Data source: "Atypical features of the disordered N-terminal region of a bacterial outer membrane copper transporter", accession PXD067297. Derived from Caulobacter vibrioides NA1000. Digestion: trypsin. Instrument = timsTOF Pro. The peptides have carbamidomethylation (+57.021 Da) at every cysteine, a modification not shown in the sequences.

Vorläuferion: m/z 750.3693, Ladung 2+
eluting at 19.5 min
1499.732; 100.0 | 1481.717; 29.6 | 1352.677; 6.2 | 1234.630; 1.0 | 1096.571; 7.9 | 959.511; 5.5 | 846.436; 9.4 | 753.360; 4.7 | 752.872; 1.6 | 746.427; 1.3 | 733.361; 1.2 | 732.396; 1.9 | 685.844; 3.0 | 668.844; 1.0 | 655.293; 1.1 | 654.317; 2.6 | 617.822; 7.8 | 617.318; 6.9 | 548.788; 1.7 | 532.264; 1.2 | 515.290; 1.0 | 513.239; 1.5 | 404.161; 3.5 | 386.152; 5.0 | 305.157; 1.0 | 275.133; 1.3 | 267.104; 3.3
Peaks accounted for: 532.264 -> y_4, 732.396 -> y_6 +SL, 846.436 -> y_7 +N, 959.511 -> y_8 +L, 1096.571 -> y_9 +H, 548.788 -> y_9^2, 617.318 -> y_10^2 +H, 685.844 -> y_11^2 +H, 267.104 -> b_2 +EH, 404.161 -> b_3 +H, 654.317 -> b_5 +HL, 1352.677 -> b_11, 386.152 -> b_3-H2O, 1499.732 -> parent, 617.822 -> y_10^2 iso1
Ranking: {"EHHHLNSLIDRE": "99%"}
Modified residues: none | Formula: C63H98N22O21 | Theoretical neutral mass: 1498.7277 Da | Precursor mass error: -2.4 ppm | Source protein: Metal-dependent hydrolase (CCNA_01406, A0A0H3C6G1) | Residues: 90-101 | Specificity: one end was not made by the enzyme